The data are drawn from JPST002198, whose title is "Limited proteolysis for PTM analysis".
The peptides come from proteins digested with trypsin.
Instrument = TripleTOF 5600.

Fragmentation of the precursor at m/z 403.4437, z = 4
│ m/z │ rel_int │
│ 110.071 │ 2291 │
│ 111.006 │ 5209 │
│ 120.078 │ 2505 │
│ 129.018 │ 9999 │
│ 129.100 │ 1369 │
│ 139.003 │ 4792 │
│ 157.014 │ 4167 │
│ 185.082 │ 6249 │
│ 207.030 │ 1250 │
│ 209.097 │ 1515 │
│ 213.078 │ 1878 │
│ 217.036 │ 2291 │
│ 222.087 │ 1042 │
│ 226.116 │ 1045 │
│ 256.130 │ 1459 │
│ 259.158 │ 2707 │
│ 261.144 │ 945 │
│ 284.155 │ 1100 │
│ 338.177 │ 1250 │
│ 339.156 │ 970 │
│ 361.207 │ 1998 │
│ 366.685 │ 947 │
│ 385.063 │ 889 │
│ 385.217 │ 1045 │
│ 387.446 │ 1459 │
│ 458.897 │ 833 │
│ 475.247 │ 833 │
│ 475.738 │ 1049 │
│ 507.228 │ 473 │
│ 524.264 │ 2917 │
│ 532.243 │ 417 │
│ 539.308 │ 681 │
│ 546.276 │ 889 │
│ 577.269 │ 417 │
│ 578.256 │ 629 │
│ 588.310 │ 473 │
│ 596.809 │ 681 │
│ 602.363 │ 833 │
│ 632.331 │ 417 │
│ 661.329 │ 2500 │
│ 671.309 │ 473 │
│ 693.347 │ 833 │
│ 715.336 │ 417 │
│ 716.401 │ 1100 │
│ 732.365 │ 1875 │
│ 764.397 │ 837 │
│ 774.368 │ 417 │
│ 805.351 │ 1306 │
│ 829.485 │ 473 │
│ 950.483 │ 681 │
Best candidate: M[+15.9949]AEANKAFAHYRW
Chance of being right: 99%
Modifications: oxidation on M1 | Molecular formula: C73H103N21O19S | Calculated monoisotopic mass: 1609.7460 Da | Matched intensity: 24% | From protein: Small ribosomal subunit protein uS7 (rpsG, P66607) | Precursor neutral mass: 1609.746 Da
Fragment annotation:
y3	524.26
immonium F	120.08
y4	661.33
immonium H	110.07
y2	361.21
y5	732.37
precursor-CH4SO(4+)	387.45
y7(2+)	475.74
y5(2+)	366.69
y9(2+)	596.81
y7	950.48
y10(2+)	632.33
y5-NH3	715.34